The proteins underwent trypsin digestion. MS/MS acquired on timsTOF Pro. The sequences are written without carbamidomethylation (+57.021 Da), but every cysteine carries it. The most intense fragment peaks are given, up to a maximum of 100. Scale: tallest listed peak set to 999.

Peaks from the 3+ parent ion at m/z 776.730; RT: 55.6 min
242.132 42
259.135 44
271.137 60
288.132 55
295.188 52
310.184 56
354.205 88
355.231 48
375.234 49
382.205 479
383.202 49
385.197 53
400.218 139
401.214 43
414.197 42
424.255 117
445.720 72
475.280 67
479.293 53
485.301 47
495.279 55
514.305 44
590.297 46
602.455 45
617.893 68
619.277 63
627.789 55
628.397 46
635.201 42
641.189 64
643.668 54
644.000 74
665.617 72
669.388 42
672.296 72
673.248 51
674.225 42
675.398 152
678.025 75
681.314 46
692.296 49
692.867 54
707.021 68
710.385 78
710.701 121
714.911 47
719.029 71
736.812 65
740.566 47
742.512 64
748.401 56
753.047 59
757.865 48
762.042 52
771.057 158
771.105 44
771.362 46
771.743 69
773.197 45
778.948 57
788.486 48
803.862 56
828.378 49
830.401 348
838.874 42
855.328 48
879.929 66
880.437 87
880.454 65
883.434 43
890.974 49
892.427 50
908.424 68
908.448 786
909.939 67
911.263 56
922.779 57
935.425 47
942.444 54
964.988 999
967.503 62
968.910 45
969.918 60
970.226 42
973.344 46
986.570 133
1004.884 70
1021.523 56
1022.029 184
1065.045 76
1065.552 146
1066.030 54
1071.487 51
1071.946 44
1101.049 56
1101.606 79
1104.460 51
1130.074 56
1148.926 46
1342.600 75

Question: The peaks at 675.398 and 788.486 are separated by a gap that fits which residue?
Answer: Subtraction gives 113.088, which matches the residue mass of leucine or isoleucine (L/I) (113.084).

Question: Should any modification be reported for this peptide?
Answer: Modifications to report: none.

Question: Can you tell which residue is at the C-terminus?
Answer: Lysine (K).

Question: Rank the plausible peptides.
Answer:
#1 AGASIIGVNCHFDPTISLQTVK (very high, 99%)

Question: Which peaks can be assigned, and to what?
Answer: 271.137 is internal GVN | 382.205 is b5-18 | 400.218 is b5 | 475.280 is y4 | 495.279 is b6-18 | 669.388 is b8 | 675.398 is y6 | 753.047 is y21(3+) | 771.057 is p-17(3+) | 788.486 is y7 | 830.401 is y14(2+) | 879.929 is y15(2+) | 880.437 is y15(2+) 13C | 908.448 is y16(2+) | 964.988 is y17(2+) | 986.570 is y9 | 1021.523 is y18(2+) | 1065.045 is y19(2+) | 1065.552 is y19(2+) 13C | 1101.606 is y10 | 1342.600 is b13